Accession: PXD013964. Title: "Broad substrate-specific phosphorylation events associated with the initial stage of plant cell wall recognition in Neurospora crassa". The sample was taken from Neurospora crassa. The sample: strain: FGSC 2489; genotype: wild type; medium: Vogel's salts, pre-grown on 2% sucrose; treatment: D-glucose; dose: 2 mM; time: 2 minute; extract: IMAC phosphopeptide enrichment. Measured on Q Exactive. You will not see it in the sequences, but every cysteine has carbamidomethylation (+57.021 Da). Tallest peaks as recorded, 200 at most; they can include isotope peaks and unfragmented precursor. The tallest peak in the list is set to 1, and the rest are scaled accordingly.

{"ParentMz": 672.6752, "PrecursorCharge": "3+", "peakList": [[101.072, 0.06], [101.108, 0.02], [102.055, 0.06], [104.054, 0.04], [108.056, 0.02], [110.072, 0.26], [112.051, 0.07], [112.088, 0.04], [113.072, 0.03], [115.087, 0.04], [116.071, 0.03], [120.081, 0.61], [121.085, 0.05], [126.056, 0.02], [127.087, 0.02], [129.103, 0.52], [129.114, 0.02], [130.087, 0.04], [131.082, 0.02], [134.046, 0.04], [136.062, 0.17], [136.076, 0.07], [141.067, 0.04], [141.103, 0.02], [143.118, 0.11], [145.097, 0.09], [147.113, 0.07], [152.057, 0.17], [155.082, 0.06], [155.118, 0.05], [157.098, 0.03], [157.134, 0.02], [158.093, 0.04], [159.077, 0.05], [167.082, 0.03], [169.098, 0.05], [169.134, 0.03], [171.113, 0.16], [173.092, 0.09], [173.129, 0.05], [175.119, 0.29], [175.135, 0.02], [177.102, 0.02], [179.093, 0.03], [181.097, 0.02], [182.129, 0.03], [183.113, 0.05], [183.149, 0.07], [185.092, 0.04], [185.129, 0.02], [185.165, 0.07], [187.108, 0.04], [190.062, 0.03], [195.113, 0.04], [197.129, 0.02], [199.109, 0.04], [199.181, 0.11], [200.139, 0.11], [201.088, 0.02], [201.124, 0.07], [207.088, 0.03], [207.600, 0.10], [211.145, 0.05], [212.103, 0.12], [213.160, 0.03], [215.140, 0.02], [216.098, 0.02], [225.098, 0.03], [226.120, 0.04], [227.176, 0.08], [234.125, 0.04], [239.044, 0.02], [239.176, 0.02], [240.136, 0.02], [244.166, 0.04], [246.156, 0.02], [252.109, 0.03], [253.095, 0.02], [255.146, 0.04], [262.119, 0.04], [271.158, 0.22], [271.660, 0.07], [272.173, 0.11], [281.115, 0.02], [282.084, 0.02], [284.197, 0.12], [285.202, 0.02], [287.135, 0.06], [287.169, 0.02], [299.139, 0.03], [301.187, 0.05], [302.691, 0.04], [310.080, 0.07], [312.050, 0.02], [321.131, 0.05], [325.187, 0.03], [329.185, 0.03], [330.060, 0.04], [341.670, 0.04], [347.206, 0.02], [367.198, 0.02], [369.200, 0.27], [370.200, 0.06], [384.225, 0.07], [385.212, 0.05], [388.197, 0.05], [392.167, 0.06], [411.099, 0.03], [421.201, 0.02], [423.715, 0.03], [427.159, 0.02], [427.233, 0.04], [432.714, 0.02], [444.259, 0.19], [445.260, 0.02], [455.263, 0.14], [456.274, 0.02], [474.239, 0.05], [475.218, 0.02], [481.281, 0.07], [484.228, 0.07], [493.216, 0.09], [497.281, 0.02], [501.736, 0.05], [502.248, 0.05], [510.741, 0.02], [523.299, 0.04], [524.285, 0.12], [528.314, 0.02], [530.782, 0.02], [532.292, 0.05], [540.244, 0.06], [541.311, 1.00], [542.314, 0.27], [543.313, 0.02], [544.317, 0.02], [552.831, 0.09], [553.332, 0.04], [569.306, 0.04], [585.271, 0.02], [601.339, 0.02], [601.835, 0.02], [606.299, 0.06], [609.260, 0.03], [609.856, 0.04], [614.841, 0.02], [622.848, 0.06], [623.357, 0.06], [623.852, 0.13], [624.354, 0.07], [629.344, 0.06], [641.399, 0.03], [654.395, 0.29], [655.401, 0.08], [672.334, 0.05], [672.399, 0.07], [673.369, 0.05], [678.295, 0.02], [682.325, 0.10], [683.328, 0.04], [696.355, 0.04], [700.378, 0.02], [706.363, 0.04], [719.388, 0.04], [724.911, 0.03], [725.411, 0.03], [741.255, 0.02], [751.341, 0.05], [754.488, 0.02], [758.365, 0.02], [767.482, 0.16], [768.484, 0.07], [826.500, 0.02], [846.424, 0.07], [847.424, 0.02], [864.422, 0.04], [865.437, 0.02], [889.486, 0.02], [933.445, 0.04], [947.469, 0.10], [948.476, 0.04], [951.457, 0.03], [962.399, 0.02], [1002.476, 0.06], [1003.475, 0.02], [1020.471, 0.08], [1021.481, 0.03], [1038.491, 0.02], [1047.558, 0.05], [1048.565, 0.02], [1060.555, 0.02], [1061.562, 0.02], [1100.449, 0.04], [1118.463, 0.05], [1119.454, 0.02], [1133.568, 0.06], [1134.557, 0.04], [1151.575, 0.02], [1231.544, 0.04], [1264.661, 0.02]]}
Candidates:
1. S(ph)AAISSHDLSSIIIPPTAR (confidence 0.55)
2. SAAIS(ph)SHDLSSIIIPPTAR (confidence 0.25)
3. SAAISS(ph)HDLSSIIIPPTAR (confidence 0.15)
Too few site-determining ions to place the modification firmly.
Interpreted peaks for the leading candidate: {"110.072": "immonium H", "112.088": "immonium R-17", "129.114": "immonium R", "141.067": "b2-98", "158.093": "y1-17", "175.119": "y1", "212.103": "b3-98", "239.044": "b2", "246.156": "y2", "271.158": "y5(2+)", "271.660": "y5(2+)+i", "282.084": "a3", "310.080": "b3", "325.187": "b4-98", "347.206": "y3", "367.198": "int. PPTA", "427.159": "int. SSHD", "427.233": "y4-17", "432.714": "b9-98(2+)", "444.259": "y4", "445.260": "y4+i", "523.299": "y5-18", "524.285": "y5-17", "541.311": "y5", "542.314": "y5+i", "543.313": "y5+2i", "654.395": "y6", "655.401": "y6+i", "751.341": "b8-98", "767.482": "y7", "768.484": "y7+i", "864.422": "b9-98", "865.437": "b9-98+i", "889.486": "y17(2+)", "951.457": "b10-98", "962.399": "b9", "1038.491": "b11-98", "1118.463": "b11-18", "1119.454": "b11-18+i", "1151.575": "b12-98", "1231.544": "b12-18", "1264.661": "b13-98"}